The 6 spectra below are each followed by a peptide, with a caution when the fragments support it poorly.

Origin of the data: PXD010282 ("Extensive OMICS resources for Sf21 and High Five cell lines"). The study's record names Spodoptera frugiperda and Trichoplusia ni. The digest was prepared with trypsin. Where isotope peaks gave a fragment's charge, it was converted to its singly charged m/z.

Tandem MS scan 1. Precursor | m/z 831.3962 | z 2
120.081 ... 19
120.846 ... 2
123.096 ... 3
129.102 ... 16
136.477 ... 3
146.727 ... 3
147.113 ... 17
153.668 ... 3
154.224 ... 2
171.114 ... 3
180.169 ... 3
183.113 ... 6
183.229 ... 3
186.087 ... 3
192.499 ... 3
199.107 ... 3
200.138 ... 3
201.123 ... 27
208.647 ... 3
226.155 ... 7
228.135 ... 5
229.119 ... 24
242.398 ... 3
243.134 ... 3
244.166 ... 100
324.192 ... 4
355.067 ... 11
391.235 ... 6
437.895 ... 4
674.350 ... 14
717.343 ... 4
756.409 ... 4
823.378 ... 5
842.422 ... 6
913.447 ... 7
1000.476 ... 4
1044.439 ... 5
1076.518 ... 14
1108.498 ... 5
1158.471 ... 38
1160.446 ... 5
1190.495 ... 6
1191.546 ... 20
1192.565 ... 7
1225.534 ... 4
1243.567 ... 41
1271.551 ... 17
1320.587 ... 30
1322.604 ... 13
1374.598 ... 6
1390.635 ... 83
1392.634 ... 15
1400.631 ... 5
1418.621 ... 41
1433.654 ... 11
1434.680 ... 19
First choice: unidentified

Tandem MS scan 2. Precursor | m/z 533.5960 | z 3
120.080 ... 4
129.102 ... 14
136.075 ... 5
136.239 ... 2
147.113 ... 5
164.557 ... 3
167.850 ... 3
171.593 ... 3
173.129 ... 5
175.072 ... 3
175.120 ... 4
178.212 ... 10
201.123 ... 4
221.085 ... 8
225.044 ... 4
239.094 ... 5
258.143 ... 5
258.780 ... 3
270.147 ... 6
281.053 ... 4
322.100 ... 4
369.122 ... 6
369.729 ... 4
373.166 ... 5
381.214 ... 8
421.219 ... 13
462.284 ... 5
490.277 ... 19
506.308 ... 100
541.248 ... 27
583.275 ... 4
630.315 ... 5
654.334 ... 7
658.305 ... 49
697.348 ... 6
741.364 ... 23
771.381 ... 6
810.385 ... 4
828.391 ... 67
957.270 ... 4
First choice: KEDIN[+0.9840]GISSLC[+57.0215]FSK
Reliability: 90%
Not ruled out: none
Explained intensity: 51%
Fragment annotation: immonium F 120.080 | y1-H2O 129.102 | y1 147.113 | int. IS-CO 173.129 | int. SS 175.072 | int. IS 201.123 | b2 258.143 | b3 373.166 | y3 381.214 | y4 541.248 | b5-H2O 583.275 | y5 654.334 | b6 658.305 | y6 741.364 | b7 771.381 | y7-H2O 810.385 | y7 828.391

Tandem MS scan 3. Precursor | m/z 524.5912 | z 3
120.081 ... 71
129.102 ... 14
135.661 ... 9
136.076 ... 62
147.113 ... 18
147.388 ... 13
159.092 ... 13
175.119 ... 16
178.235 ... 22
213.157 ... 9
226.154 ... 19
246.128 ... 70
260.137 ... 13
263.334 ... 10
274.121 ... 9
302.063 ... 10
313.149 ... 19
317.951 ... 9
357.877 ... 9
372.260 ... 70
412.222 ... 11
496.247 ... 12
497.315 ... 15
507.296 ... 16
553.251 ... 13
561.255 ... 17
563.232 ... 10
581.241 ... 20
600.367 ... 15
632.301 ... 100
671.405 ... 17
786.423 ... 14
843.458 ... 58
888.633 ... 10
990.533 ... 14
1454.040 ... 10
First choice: C[+57.0215]LSGYFGDALDPKK selected as M+1
Reliability: 99%
Not ruled out: none
Explained intensity: 57%
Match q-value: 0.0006
Protein match: Laminin subunit gamma-1 (LOC113499965, A0A7E5W6Z5)
Fragment annotation: immonium F 120.081 | y1-H2O 129.102 | immonium Y 136.076 | y1 147.113 | int. PK 226.154 | a2 246.128 | b2 274.121 | y3 372.260 | b5-H2O 563.232 | b5 581.241 | y5 600.367 | y6 671.405 | y7 786.423 | y8 843.458 | y9 990.533

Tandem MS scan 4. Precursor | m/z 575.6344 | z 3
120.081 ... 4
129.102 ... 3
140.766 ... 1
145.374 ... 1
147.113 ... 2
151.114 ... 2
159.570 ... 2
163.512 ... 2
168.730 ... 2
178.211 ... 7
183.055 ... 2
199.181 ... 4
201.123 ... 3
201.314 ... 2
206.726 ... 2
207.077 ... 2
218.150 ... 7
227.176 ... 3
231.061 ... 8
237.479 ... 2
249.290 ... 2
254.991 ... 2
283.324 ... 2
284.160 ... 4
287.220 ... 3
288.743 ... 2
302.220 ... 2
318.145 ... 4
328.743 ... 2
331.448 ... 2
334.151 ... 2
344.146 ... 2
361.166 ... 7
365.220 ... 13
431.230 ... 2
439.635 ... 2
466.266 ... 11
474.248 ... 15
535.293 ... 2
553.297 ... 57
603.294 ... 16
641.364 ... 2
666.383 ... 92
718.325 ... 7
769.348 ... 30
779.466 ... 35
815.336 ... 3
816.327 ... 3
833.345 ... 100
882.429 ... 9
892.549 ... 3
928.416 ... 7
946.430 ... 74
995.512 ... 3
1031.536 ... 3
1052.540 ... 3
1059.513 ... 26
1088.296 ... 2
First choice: RGM[+15.9949]LEN[+0.9840]DLLLSTFAK
Reliability: 99%
Not ruled out: none
Explained intensity: 89%
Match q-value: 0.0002
Fragment annotation: immonium F 120.081 | y1-H2O 129.102 | y1 147.113 | int. LL-CO 199.181 | y2-NH3 201.123 | y2 218.150 | int. LL 227.176 | int. N[+0.9840]D 231.061 | int. N[+0.9840]DL 344.146 | b3 361.166 | y3 365.220 | y4 466.266 | b4 474.248 | y5-H2O 535.293 | y5 553.297 | b5 603.294 | y6 666.383 | b6 718.325 | b7-CH4SO 769.348 | y7 779.466 | b7-H2O 815.336 | b7 833.345 | b8-CH4SO 882.429 | y8 892.549 | b8-H2O 928.416 | b8 946.430 | b9-CH4SO 995.512 | b9 1059.513

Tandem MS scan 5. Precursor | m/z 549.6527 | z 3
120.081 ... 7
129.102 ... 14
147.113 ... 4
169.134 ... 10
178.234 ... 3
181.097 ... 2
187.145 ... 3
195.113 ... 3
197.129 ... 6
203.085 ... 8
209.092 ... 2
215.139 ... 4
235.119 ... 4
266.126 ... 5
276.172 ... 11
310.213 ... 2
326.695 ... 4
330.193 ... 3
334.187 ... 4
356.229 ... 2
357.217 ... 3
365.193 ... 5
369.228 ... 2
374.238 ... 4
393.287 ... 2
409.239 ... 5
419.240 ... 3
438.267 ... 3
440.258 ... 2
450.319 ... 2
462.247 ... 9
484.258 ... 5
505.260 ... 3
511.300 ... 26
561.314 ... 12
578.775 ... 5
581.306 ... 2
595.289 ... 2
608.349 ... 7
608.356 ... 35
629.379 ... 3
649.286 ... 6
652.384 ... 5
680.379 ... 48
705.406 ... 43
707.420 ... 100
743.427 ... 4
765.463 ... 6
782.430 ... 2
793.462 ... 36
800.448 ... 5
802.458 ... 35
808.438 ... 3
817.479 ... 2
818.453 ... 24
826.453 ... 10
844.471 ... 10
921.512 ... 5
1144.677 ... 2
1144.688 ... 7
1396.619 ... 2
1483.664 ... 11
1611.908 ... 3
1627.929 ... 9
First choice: EPFKPVLQPVHQVK selected as M+1
Reliability: 90%
Not ruled out: none
Explained intensity: 57%
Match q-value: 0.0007
Protein match: Targeting protein for Xklp2-like (LOC113491904, A0A7E5V9E8)
Fragment annotation: immonium F 120.081 | y1-H2O 129.102 | y1 147.113 | int. PV-CO 169.134 | int. PV 197.129 | b2-H2O 209.092 | int. HQ 266.126 | int. FK 276.172 | int. PVL 310.213 | int. PVH 334.187 | y3-H2O 356.229 | y3-NH3 357.217 | int. VHQ 365.193 | y3 374.238 | int. QPVH 462.247 | b4-H2O 484.258 | y4 511.300 | int. PVHQV 561.314 | b5-H2O 581.306 | b6-H2O 680.379 | y6 707.420 | b7-H2O 793.462 | y7-NH3 818.453 | b8-H2O 921.512 | y10 1144.688

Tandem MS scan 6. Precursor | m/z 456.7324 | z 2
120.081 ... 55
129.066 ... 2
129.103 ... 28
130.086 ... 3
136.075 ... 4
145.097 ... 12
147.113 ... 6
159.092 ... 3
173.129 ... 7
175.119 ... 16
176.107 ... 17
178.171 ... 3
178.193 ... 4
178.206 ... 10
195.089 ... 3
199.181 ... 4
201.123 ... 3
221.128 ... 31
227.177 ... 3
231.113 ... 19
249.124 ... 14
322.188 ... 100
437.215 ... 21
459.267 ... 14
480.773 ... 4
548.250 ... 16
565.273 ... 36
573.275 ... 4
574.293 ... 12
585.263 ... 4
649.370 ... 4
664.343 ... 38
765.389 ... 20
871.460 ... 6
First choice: FTVQN[+0.9840]FR
Reliability: 99%
Not ruled out: none
Explained intensity: 71%
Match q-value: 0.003
Fragment annotation: immonium F 120.081 | int. TV-CO 173.129 | y1 175.119 | int. TV 201.123 | a2 221.128 | b2-H2O 231.113 | b2 249.124 | y2 322.188 | y3 437.215 | y4-NH3 548.250 | y4 565.273 | y5 664.343 | y6 765.389